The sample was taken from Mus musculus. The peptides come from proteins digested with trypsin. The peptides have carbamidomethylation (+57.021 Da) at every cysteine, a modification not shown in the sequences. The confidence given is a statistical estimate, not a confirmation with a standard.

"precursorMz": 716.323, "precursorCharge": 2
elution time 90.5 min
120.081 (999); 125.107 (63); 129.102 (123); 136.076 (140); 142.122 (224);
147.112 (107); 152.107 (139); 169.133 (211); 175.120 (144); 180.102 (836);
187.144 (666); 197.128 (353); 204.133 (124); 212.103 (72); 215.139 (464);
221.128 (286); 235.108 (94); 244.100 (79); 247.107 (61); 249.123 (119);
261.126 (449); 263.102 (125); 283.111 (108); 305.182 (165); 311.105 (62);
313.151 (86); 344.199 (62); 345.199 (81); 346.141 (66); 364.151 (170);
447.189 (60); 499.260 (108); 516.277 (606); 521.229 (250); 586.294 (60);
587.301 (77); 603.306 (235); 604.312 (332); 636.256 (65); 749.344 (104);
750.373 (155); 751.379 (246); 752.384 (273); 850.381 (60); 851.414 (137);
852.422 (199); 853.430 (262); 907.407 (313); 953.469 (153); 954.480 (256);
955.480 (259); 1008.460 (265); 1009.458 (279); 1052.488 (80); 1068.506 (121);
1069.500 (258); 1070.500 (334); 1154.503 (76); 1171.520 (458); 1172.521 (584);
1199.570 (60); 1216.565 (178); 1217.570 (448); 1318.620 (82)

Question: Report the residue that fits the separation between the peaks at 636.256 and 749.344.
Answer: Observed 113.088, residue mass 113.084, matched to leucine or isoleucine (L/I).

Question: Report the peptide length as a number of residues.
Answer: 11 residues.

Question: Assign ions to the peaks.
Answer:
- 175.120: y1
- 521.229: y3
- 636.256: y4
- 749.344: y5
- 850.381: y6
- 907.407: y7
- 1008.460: y8
- 1171.520: y9
- 261.126: b2
- 1154.503: y9-NH3
- 197.128: b2-CH4SO
- 136.076: Y immonium
- 1009.458: y8 isotope
- 1172.521: y9 isotope

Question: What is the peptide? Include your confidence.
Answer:
* IM(ox)YTGTLDCWR	0.99

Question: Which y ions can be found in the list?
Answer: y1, y3, y4, y5, y6, y7, y8 and y9.

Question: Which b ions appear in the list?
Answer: b2.

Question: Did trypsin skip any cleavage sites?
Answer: No.

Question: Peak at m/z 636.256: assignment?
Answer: The peak at m/z 636.256 belongs to y4, i.e. the last 4 residues (DCWR), charge 1+.